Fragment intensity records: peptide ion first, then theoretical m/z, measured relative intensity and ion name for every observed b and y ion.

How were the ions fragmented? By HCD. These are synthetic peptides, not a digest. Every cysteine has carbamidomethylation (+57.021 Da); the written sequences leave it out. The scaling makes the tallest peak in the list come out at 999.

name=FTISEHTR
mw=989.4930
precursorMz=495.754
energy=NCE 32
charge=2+
|| M/Z || RelativeIntensity || annotation ||
|| 175.12 || 70 || y_1 ||
|| 249.12 || 250 || b_2 ||
|| 276.17 || 70 || y_2 ||
|| 315.15 || 90 || y_5 2+ ||
|| 371.70 || 160 || y_6 2+ ||
|| 413.23 || 210 || y_3 ||
|| 422.22 || 110 || y_7 2+ ||
|| 542.27 || 150 || y_4 ||
|| 629.30 || 999 || y_5 ||
|| 742.38 || 719 || y_6 ||
|| 843.43 || 230 || y_7 ||

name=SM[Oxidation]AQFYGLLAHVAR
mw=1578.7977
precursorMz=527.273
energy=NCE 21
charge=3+
|| M/Z || RelativeIntensity || annotation ||
|| 235.07 || 240 || b_2 ||
|| 241.65 || 20 || y_4 2+ ||
|| 246.16 || 10 || y_2 ||
|| 277.16 || 10 || y_5 2+ ||
|| 306.11 || 80 || b_3 ||
|| 333.71 || 30 || y_6 2+ ||
|| 345.22 || 20 || y_3 ||
|| 418.76 || 40 || y_8 2+ ||
|| 434.17 || 30 || b_4 ||
|| 482.28 || 50 || y_4 ||
|| 500.29 || 100 || y_9 2+ ||
|| 553.32 || 50 || y_5 ||
|| 573.82 || 220 || y_10 2+ ||
|| 581.24 || 20 || b_5 ||
|| 637.85 || 200 || y_11 2+ ||
|| 666.40 || 40 || y_6 ||
|| 673.37 || 999 || y_12 2+ ||
|| 801.32 || 20 || b_7 ||
|| 836.51 || 30 || y_8 ||
|| 914.41 || 20 || b_8 ||
|| 999.57 || 20 || y_9 ||
|| 1146.64 || 10 || y_10 ||

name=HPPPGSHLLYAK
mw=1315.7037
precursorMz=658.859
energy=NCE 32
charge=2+
|| M/Z || RelativeIntensity || annotation ||
|| 147.11 || 90 || y_1 ||
|| 218.15 || 150 || y_2 ||
|| 235.12 || 979 || b_2 ||
|| 355.67 || 120 || b_7 2+ ||
|| 381.21 || 170 || y_3 ||
|| 412.21 || 150 || b_8 2+ ||
|| 468.76 || 150 || b_9 2+ ||
|| 493.28 || 280 || y_9 2+ ||
|| 494.30 || 70 || y_4 ||
|| 541.80 || 999 || y_10 2+ ||
|| 550.29 || 60 || b_10 2+ ||
|| 573.28 || 40 || b_6 ||
|| 585.81 || 20 || b_11 2+ ||
|| 590.33 || 989 || y_11 2+ ||
|| 607.38 || 30 || y_5 ||
|| 710.34 || 30 || b_7 ||
|| 744.44 || 20 || y_6 ||
|| 823.42 || 20 || b_8 ||
|| 888.49 || 60 || y_8 ||
|| 936.51 || 90 || b_9 ||
|| 985.55 || 390 || y_9 ||
|| 1082.60 || 559 || y_10 ||
|| 1099.57 || 20 || b_10 ||
|| 1170.61 || 10 || b_11 ||
|| 1179.65 || 140 || y_11 ||

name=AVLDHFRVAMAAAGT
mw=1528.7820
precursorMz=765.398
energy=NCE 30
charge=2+
|| M/Z || RelativeIntensity || annotation ||
|| 120.07 || 60 || y_1 ||
|| 171.11 || 130 || b_2 ||
|| 177.09 || 90 || y_2 ||
|| 248.12 || 30 || y_3 ||
|| 284.20 || 30 || b_3 ||
|| 319.16 || 30 || y_4 ||
|| 390.20 || 20 || y_5 ||
|| 399.22 || 20 || b_4 ||
|| 420.23 || 50 || b_7 2+ ||
|| 469.76 || 50 || b_8 2+ ||
|| 505.28 || 300 || b_9 2+ ||
|| 536.28 || 60 || b_5 ||
|| 566.29 || 30 || y_11 2+ ||
|| 570.80 || 420 || b_10 2+ ||
|| 606.32 || 999 || b_11 2+ ||
|| 623.80 || 10 || y_12 2+ ||
|| 641.84 || 839 || b_12 2+ ||
|| 677.36 || 350 || b_13 2+ ||
|| 680.35 || 30 || y_13 2+ ||
|| 683.35 || 40 || b_6 ||
|| 705.87 || 190 || b_14 2+ ||
|| 839.45 || 50 || b_7 ||
|| 847.45 || 50 || y_9 ||
|| 938.52 || 30 || b_8 ||
|| 994.51 || 80 || y_10 ||
|| 1009.56 || 80 || b_9 ||
|| 1131.57 || 70 || y_11 ||
|| 1140.60 || 80 || b_10 ||
|| 1211.64 || 90 || b_11 ||
|| 1246.60 || 60 || y_12 ||
|| 1282.67 || 100 || b_12 ||
|| 1353.71 || 50 || b_13 ||
|| 1359.68 || 50 || y_13 ||
|| 1410.73 || 10 || b_14 ||

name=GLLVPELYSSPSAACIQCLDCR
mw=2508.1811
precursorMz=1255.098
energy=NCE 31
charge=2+
|| M/Z || RelativeIntensity || annotation ||
|| 171.11 || 180 || b_2 ||
|| 175.12 || 30 || y_1 ||
|| 284.20 || 999 || b_3 ||
|| 335.15 || 380 || y_2 ||
|| 383.27 || 110 || b_4 ||
|| 450.18 || 60 || y_3 ||
|| 563.26 || 40 || y_4 ||
|| 609.36 || 20 || b_6 ||
|| 722.44 || 30 || b_7 ||
|| 723.29 || 100 || y_5 ||
|| 725.82 || 30 || y_12 2+ ||
|| 851.35 || 110 || y_6 ||
|| 885.51 || 30 || b_8 ||
|| 964.43 || 60 || y_7 ||
|| 1059.57 || 10 || b_10 ||
|| 1063.97 || 90 || y_18 2+ ||
|| 1124.46 || 100 || y_8 ||
|| 1195.50 || 100 || y_9 ||
|| 1266.54 || 50 || y_10 ||
|| 1353.57 || 40 || y_11 ||
|| 1450.62 || 460 || y_12 ||
|| 1537.66 || 160 || y_13 ||
|| 1624.69 || 210 || y_14 ||
|| 1787.75 || 120 || y_15 ||

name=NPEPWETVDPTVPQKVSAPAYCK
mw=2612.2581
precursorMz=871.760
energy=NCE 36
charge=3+
|| M/Z || RelativeIntensity || annotation ||
|| 147.11 || 140 || y_1 ||
|| 212.10 || 659 || b_2 ||
|| 307.14 || 569 || y_2 ||
|| 341.15 || 490 || b_3 ||
|| 470.21 || 320 || y_3 ||
|| 512.27 || 50 || y_9 2+ ||
|| 541.24 || 70 || y_4 ||
|| 576.30 || 50 || y_10 2+ ||
|| 624.28 || 30 || b_5 ||
|| 624.82 || 300 || y_11 2+ ||
|| 638.30 || 999 || y_5 ||
|| 674.36 || 40 || y_12 2+ ||
|| 709.33 || 240 || y_6 ||
|| 753.32 || 60 || b_6 ||
|| 773.41 || 190 || y_14 2+ ||
|| 796.37 || 420 || y_7 ||
|| 830.92 || 40 || y_15 2+ ||
|| 854.37 || 40 || b_7 ||
|| 895.43 || 320 || y_8 ||
|| 930.98 || 30 || y_17 2+ ||
|| 953.44 || 30 || b_8 ||
|| 1023.53 || 310 || y_9 ||
|| 1068.46 || 110 || b_9 ||
|| 1137.07 || 20 || y_20 2+ ||
|| 1151.59 || 40 || y_10 ||
|| 1201.59 || 20 || y_21 2+ ||
|| 1248.64 || 799 || y_11 ||
|| 1347.71 || 20 || y_12 ||
|| 1545.81 || 120 || y_14 ||
|| 1660.84 || 40 || y_15 ||

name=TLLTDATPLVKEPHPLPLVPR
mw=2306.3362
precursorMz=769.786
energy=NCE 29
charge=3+
|| M/Z || RelativeIntensity || annotation ||
|| 175.12 || 70 || y_1 ||
|| 215.14 || 769 || b_2 ||
|| 272.17 || 90 || y_2 ||
|| 291.19 || 30 || y_5 2+ ||
|| 328.22 || 150 || b_3 ||
|| 396.26 || 30 || y_7 2+ ||
|| 429.27 || 60 || b_4 ||
|| 464.79 || 30 || y_8 2+ ||
|| 513.32 || 130 || y_9 2+ ||
|| 544.30 || 50 || b_5 ||
|| 581.38 || 240 || y_5 ||
|| 615.33 || 20 || b_6 ||
|| 641.89 || 120 || y_11 2+ ||
|| 691.42 || 90 || y_12 2+ ||
|| 694.46 || 20 || y_6 ||
|| 716.38 || 30 || b_7 ||
|| 747.96 || 40 || y_13 2+ ||
|| 758.92 || 50 || b_14 2+ ||
|| 791.51 || 450 || y_7 ||
|| 796.49 || 999 || y_14 2+ ||
|| 847.01 || 220 || y_15 2+ ||
|| 863.99 || 10 || b_16 2+ ||
|| 882.53 || 210 || y_16 2+ ||
|| 928.57 || 20 || y_8 ||
|| 940.04 || 320 || y_17 2+ ||
|| 969.06 || 20 || b_18 2+ ||
|| 990.57 || 619 || y_18 2+ ||
|| 1025.63 || 390 || y_9 ||
|| 1047.11 || 360 || y_19 2+ ||
|| 1154.67 || 120 || y_10 ||
|| 1282.76 || 160 || y_11 ||
|| 1381.83 || 40 || y_12 ||
|| 1591.97 || 40 || y_14 ||